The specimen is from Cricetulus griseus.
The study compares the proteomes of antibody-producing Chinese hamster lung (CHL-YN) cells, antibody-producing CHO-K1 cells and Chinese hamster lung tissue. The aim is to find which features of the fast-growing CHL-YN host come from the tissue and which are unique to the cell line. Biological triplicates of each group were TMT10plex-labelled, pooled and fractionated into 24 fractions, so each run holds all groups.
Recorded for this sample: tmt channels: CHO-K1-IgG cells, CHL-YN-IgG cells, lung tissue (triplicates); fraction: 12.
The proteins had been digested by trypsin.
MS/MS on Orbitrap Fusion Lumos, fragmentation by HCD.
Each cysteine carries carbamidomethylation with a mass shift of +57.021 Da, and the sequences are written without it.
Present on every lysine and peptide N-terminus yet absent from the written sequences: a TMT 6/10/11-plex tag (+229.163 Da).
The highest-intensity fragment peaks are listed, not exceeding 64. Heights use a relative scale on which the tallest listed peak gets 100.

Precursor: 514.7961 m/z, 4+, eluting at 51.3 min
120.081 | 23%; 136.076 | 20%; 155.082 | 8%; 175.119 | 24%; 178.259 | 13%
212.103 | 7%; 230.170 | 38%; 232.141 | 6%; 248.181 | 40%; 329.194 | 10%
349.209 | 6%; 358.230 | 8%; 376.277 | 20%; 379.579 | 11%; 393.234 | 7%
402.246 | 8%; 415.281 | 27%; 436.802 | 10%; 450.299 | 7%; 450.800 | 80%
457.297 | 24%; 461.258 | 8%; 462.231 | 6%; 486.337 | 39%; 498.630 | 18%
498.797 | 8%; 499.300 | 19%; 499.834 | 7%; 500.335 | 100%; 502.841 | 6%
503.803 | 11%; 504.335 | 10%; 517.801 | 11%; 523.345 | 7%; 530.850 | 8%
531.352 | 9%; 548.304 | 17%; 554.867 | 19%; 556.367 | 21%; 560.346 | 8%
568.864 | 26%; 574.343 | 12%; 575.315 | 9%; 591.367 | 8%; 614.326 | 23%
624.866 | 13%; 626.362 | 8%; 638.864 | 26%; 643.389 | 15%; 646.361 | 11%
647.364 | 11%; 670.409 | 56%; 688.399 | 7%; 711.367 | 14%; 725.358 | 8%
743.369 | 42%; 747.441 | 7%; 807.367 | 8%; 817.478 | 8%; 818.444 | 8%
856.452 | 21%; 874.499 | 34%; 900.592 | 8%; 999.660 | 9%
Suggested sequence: LKEAVHLEDLQM(ox)R (confidence 0.99)
Monoisotopic mass: 2055.1552 Da
Mass error: +0.0 ppm
Matched intensity: 42%
Bond coverage: 7 of 12
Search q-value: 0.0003
Peak identities:
175.119 y1
230.170 intact tag
379.579 b6³⁺
415.281 b3²⁺
450.800 b4²⁺
498.630 b9³⁺
498.797 parent-CH4SO⁴⁺
499.300 y4-CH4SO
500.335 b5²⁺
560.346 b6-NH3²⁺
568.864 b6²⁺
614.326 y5-CH4SO
743.369 y6-CH4SO
747.441 b9²⁺
807.367 y6
856.452 y7-CH4SO
900.592 b4
999.660 b5